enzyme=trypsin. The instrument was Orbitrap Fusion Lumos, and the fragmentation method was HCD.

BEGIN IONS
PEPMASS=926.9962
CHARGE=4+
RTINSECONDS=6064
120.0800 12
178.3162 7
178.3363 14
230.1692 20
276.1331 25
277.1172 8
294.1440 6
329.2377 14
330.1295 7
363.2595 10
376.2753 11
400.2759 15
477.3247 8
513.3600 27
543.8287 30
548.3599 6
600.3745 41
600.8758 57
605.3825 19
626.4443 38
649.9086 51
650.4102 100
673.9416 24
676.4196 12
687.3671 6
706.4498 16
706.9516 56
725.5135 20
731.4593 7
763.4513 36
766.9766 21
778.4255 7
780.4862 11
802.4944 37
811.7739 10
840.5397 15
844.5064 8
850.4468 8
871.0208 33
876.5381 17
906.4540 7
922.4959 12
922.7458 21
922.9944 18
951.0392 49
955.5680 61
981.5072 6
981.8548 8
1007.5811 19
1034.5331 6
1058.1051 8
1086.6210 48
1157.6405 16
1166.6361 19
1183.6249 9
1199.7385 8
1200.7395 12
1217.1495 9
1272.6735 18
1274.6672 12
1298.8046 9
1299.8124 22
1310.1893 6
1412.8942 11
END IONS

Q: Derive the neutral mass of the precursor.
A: 3703.956 Da, i.e. (m/z − 1.00728) × 4.

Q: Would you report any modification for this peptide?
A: Yes. What should be reported: a TMT 6/10/11-plex tag on the N-terminus, carbamidomethylation on C12, carbamidomethylation on C16, a TMT 6/10/11-plex tag on K21 and a TMT 6/10/11-plex tag on K29.

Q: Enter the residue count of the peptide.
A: Residue count: 29.

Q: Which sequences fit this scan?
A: [TMT6plex]-VAILVDDMADTC[Carbamidomethyl]GTIC[Carbamidomethyl]HAADK[TMT6plex]LLSAGATK[TMT6plex]
Conf.: 99%

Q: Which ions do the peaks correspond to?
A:
m/z 376.2753: y1
m/z 477.3247: y2
m/z 548.3599: y3
m/z 605.3825: y4
m/z 676.4196: y5
m/z 763.4513: y6
m/z 876.5381: y7
m/z 673.9416: y9++
m/z 731.4593: y10++
m/z 766.9766: y11++
m/z 802.4944: y12++
m/z 871.0208: y13++
m/z 951.0392: y14++
m/z 1007.5811: y15++
m/z 1058.1051: y16++
m/z 1166.6361: y18++
m/z 1217.1495: y19++
m/z 811.7739: y19+++
m/z 1274.6672: y20++
m/z 1310.1893: y21++
m/z 329.2377: b1
m/z 400.2759: b2
m/z 513.3600: b3
m/z 626.4443: b4
m/z 725.5135: b5
m/z 840.5397: b6
m/z 955.5680: b7
m/z 1157.6405: b9
m/z 1272.6735: b10
m/z 981.5072: b23+++
m/z 922.4959: p-H2O++++
m/z 922.7458: p-NH3++++
m/z 330.1295: VDD internal
m/z 230.1692: cleaved tag
m/z 922.9944: p-NH3++++ iso1

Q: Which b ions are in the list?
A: b1, b2, b3, b4, b5, b6, b7, b9, b10 and b23.

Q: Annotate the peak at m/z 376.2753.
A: Peak at m/z 376.2753, assigned y1: the last residue (K), charge 1+.